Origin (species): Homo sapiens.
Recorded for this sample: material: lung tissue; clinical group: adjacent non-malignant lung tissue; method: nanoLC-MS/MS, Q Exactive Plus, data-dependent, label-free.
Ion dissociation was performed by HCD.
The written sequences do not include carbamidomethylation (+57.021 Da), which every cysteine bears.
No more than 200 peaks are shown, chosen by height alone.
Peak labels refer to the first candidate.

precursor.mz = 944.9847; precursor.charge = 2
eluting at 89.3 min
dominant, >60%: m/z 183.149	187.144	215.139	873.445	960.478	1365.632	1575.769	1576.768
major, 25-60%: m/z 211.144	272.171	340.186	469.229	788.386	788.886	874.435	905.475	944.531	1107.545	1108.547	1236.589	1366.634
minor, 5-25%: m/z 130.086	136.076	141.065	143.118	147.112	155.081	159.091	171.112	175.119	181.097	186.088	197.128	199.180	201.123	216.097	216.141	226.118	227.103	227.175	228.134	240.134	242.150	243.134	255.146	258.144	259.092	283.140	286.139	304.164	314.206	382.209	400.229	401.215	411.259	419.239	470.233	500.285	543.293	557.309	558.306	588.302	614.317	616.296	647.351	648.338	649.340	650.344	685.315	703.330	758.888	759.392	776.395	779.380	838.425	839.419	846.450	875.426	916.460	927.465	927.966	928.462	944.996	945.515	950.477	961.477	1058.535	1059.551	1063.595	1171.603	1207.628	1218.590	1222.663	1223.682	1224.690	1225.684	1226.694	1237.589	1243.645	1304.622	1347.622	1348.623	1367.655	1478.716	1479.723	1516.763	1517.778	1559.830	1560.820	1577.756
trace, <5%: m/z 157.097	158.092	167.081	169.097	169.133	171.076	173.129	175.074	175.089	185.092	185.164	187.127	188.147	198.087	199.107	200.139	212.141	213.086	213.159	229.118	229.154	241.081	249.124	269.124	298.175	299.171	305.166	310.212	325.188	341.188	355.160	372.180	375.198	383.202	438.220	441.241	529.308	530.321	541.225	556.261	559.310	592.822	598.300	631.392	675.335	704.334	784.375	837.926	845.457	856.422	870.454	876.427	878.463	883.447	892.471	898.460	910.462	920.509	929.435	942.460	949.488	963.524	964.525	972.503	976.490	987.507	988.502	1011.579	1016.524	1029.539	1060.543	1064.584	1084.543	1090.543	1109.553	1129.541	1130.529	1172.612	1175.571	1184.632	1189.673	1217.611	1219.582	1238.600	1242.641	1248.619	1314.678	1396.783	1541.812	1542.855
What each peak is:
1575.769  y13
215.139  b2
873.445  y7
1576.768  y13 iso1
960.478  y8
183.149  int PI-28
1365.632  y11
187.144  a2
1107.545  y9
272.171  y2
1366.634  y11 iso1
788.386  y13(2+)
1236.589  y10
211.144  int PI
788.886  y13(2+) iso1
469.229  int PIEE
340.186  int PIE
1108.547  y9 iso1
961.477  y8 iso1
175.119  y1
1237.589  y10 iso1
1478.716  y12
401.215  y3
616.296  int PIEEF
1347.622  y11-18
703.330  int PIEEFS
779.380  y13-18(2+)
314.206  b3
647.351  y5
197.128  b2-18
1479.723  y12 iso1
838.425  y14(2+) iso1
201.123  int VE-28
500.285  y4
259.092  int EE
1218.590  y10-18
470.233  int PIEE iso1
1348.623  y11-18 iso1
243.134  int IE
227.103  int PE
216.141  b2 iso1
255.146  y2-17
776.395  y6
411.259  b4
185.092  int SP
341.188  int PIE iso1
310.212  int LVP
229.118  int VE
704.334  int PIEEFS iso1
185.164  int LV-28
1238.600  y10 iso2
199.107  int PE-28
856.422  y7-17
1109.553  y9 iso2
837.926  y14(2+)
213.159  int LV
1016.524  b9
241.081  int EE-18
157.097  int SP-28
158.092  y1-17
188.147  a2 iso1
942.460  y8-18
167.081  int SP-18
383.202  y3-18
ID: TLVPIEEFSPEFVEPR
Confidence: near certain
Close rivals: n/a
Mods: none | Elemental formula: C88H133N19O27 | Calculated mass: 1887.9618 Da | Cleavages seen: 14 of 15 | Order not shown by the fragments: T1-L2